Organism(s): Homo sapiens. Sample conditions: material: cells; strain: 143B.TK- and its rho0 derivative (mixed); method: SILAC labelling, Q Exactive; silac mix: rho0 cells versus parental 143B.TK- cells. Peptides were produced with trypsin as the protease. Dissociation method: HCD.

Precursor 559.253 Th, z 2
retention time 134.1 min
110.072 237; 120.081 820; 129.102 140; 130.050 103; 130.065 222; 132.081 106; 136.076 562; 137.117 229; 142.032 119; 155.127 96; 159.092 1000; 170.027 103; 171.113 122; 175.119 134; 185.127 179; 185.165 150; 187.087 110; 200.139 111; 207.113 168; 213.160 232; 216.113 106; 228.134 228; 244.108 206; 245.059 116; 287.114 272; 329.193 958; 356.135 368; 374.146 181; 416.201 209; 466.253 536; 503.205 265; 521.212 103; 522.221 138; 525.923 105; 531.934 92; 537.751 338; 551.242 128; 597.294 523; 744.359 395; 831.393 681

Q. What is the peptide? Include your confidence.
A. [Carbamyl]-GWSFMHPGR
P(correct): 99%

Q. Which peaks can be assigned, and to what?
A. y1 at 175.12, y3 at 329.19, y4 at 466.25, y5 at 597.29, y6 at 744.36, y7 at 831.39, y7^2 at 416.20, b2 at 287.11, b3 at 374.15, b4 at 521.21, b3-H2O at 356.14, b4-H2O at 503.21, imm(H) at 110.07, imm(F) at 120.08, imm(W) at 159.09

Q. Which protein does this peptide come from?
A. Procollagen-lysine,2-oxoglutarate 5-dioxygenase 2 (PLOD2, O00469), residues 705 to 713.

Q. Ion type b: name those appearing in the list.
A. b2, b3 and b4.